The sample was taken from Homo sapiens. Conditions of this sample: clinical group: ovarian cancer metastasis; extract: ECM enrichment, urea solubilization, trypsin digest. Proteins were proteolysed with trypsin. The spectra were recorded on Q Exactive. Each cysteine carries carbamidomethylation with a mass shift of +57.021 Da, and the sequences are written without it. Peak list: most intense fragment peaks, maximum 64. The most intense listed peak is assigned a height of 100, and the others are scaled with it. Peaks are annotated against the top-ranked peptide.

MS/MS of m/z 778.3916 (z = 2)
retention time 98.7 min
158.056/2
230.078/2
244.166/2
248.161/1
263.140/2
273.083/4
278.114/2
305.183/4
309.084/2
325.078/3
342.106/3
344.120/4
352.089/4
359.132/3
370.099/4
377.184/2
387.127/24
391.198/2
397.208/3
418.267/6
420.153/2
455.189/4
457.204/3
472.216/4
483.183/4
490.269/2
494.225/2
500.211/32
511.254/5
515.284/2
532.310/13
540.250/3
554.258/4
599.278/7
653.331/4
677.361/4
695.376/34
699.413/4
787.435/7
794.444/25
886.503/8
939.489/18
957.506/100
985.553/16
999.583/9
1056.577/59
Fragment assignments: 248.161 y2 | 305.183 y3 | 418.267 y4 | 532.310 y5 | 695.376 y6 | 794.444 y7 | 957.506 y8 | 1056.577 y9 | 158.056 b1 | 273.083 b2 | 387.127 b3 | 500.211 b4 | 599.278 b5 | 515.284 y5-NH3 | 677.361 y6-H2O | 939.489 y8-H2O | 370.099 b3-NH3 | 483.183 b4-NH3 | 359.132 a3 | 472.216 a4 | 230.078 int(DN) | 263.140 int(VY) | 278.114 int(YN) | 377.184 int(VYN) | 391.198 int(YNL) | 490.269 int(NLVY) | 540.250 int(YVYN)
Match: [Carbamyl]-NDNLVYVYNLGTK 0.90
Modified residues: carbamylation on the N-terminus
Chemical formula: C69H106N18O23
Theoretical neutral mass: 1554.7678 Da
Explained intensity: 81%
Bonds covered: 11 of 12
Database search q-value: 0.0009
From protein: Laminin subunit alpha-4 (LAMA4, Q16363)
Residues the ladder does not order: T12-K13